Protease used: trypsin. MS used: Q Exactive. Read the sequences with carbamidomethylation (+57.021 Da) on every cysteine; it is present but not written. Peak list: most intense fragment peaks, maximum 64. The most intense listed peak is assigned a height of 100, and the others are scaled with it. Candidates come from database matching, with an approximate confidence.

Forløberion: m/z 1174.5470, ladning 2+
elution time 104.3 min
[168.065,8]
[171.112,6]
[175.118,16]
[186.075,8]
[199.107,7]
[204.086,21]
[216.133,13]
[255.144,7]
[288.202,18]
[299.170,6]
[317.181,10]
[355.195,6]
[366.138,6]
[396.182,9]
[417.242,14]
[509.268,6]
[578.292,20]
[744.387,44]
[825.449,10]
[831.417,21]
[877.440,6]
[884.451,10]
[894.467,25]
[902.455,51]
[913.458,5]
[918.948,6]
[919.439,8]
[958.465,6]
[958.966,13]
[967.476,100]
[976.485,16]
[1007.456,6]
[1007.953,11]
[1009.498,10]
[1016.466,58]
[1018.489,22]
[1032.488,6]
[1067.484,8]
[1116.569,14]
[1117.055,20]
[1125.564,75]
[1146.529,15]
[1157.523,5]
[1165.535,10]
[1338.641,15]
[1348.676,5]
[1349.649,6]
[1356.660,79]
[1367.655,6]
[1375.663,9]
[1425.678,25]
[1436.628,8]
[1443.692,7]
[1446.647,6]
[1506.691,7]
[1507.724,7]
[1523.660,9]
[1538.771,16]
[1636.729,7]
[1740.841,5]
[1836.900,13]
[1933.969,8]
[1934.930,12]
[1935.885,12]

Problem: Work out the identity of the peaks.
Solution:
175.12: y1
199.11: b2-NH3
216.13: b2
288.20: y2
299.17: b3-H2O
317.18: b3
417.24: y3
509.27: internal PPSNL
744.39: y6
825.45: b8
831.42: y7
884.45: y8-H2O
894.47: b9-H3PO4
902.46: y8
918.95: y17-H3PO4²⁺
967.48: y18-H3PO4²⁺
1007.46: y18-H2O²⁺
1007.95: y18-NH3²⁺
1016.47: y18²⁺
1125.56: parent-H3PO4²⁺
1146.53: y10
1165.54: parent-H2O²⁺
1338.64: y12-H2O
1348.68: b13-H3PO4
1356.66: y12
1425.68: y13-H3PO4
1446.65: b13
1523.66: y13
1538.77: y14-H3PO4
1636.73: y14
1836.90: y17-H3PO4

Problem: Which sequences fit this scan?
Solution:
#1 SKTPPSNLS[+79.9663]PIEDASPTEELR 0.90